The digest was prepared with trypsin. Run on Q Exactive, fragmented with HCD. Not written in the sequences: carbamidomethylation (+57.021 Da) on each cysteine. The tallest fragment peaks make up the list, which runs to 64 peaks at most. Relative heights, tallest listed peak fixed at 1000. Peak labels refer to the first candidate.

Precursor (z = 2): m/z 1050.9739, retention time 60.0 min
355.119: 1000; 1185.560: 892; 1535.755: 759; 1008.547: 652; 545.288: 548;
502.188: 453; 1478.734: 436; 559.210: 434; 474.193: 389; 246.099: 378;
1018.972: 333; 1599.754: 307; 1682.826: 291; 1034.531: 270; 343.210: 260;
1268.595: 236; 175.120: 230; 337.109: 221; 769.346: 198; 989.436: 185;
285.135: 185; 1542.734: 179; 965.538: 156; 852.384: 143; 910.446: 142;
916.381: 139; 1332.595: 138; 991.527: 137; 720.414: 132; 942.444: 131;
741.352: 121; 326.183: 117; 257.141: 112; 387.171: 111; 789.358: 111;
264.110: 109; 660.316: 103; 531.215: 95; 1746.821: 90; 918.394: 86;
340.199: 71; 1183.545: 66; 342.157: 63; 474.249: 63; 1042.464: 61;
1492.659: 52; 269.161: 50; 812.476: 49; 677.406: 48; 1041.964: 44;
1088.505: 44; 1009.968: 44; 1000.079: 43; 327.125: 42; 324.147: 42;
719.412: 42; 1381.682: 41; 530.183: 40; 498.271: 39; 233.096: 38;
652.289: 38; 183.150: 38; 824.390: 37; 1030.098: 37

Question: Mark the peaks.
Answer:
175.120 → y1 +R
343.210 → y3 +PA
474.249 → y4 +M
545.288 → y5 +A
660.316 → y6 +D
789.358 → y7 +E
918.394 → y8 +E
989.436 → y9 +A
1088.505 → y10 +V
1185.560 → y11 +P
1332.595 → y12 +M[+15.9949]
1542.734 → y14 +PI
1599.754 → y15 +G
1746.821 → y16 +F
942.444 → y17++ +H
355.119 → b3 +GCH
502.188 → b4 +F
559.210 → b5 +G
769.346 → b7 +PI
916.381 → b8 +M[+15.9949]
1183.545 → b11 +PVA
326.183 → y3-NH3
1268.595 → y12-CH4SO
1381.682 → y13-CH4SO
1478.734 → y14-CH4SO
1535.755 → y15-CH4SO
1682.826 → y16-CH4SO
910.446 → y17-CH4SO++
337.109 → b3-H2O
852.384 → b8-CH4SO
1492.659 → b14-CH4SO
327.125 → a3
474.193 → a4
531.215 → a5
741.352 → a7
1018.972 → precursor-CH4SO++
1041.964 → precursor-H2O++
1042.464 → precursor-NH3++
257.141 → internal-HF-CO
285.135 → internal-HF
342.157 → internal-HFG

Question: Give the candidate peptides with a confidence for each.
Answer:
  GCHFGPIM[+15.9949]PVAEEDAMPAR	near certain, 99%

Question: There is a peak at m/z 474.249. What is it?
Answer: That's y4 at m/z 474.249, in other words the last 4 residues (MPAR), charge 1+.

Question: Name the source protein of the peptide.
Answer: Fructose-1,6-bisphosphate aldolase/phosphatase (fbp, A0A2L1C9W3), residues 267 to 285.

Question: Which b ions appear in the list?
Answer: b3, b4, b5, b7, b8 and b11.

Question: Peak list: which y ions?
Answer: y1, y3, y4, y5, y6, y7, y8, y9, y10, y11, y12, y14, y15, y16 and y17.